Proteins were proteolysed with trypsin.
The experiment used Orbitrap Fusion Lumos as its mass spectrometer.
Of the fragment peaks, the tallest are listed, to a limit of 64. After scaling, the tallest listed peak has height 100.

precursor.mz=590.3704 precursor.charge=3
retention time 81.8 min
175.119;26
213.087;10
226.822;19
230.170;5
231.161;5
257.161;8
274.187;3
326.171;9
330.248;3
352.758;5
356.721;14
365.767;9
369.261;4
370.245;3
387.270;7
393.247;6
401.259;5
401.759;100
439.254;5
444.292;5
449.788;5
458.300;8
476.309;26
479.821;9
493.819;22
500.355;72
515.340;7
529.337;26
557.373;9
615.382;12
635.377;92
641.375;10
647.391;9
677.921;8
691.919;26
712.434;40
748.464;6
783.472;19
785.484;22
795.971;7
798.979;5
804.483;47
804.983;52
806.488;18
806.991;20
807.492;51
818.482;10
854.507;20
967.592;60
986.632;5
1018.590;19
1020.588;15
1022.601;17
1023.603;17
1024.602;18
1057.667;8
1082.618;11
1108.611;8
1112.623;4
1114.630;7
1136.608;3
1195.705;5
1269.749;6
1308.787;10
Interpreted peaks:
- 175.119: y1+
- 274.187: y2+
- 387.270: y3+
- 500.355: y4+
- 615.382: y5+
- 712.434: y6+
- 356.721: y6++
- 783.472: y7+
- 854.507: y8+
- 967.592: y9+
- 1082.618: y10+
- 1195.705: y11+
- 1308.787: y12+
- 231.161: b1++
- 401.759: b4++
- 458.300: b5++
- 986.632: b6+
- 493.819: b6++
- 1057.667: b7+
- 529.337: b7++
- 1269.749: b9+
- 635.377: b9++
- 691.919: b10++
- 748.464: b11++
- 257.161: y2-NH3+
- 369.261: y3-H2O+
- 370.245: y3-NH3+
- 557.373: b2-NH3+
- 785.484: b4-NH3+
- 393.247: b4-NH3++
- 449.788: b5-NH3++
- 213.087: internal PD
- 326.171: internal PDI
- 439.254: internal PDII
Call: (+304.21)-RLLDLAAPDIIVR, probability 99%
Mods: a TMTpro tag on the N-terminus
Theoretical neutral mass: 1768.0895 Da
Precursor error: -0.1 ppm
Bond coverage: 12 of 12
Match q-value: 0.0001
Precursor neutral mass: 1768.089 Da